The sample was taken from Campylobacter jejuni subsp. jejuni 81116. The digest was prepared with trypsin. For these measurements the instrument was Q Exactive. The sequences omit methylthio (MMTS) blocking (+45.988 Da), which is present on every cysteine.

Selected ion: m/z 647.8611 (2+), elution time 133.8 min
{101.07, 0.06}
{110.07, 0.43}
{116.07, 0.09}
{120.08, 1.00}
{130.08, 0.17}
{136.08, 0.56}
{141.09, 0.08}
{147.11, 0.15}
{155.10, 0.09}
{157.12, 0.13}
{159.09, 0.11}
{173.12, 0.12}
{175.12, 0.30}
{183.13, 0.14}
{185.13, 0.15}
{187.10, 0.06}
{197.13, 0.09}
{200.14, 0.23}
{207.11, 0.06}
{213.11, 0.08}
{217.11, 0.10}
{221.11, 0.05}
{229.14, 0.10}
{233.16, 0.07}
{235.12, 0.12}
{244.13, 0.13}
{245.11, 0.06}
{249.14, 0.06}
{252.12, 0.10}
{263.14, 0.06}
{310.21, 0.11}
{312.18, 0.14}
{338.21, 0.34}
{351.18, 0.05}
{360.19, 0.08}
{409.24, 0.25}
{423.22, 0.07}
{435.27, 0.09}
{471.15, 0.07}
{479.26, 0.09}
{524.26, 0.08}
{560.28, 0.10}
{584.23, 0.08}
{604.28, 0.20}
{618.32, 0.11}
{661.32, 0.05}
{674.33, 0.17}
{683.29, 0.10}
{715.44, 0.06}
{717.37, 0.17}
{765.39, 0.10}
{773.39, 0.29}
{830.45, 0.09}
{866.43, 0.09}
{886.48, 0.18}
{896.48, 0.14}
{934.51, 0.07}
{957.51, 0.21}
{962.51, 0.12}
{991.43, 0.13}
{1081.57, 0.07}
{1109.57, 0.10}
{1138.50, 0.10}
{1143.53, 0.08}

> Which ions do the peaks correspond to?
Imm-F (120.08), Imm-H (110.07), b3 (338.21), y6 (773.39), b4 (409.24), y8 (957.51), y7 (886.48), y5 (674.33), a3 (310.21), y4 (560.28), a2 (197.13), y8++ (479.26), y3 (423.22), b2-H2O (207.11), Imm-Q (101.07), int. VNH (351.18)

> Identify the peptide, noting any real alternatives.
{"(pyro)-QLIALVNHFEK": "confident, 99%"}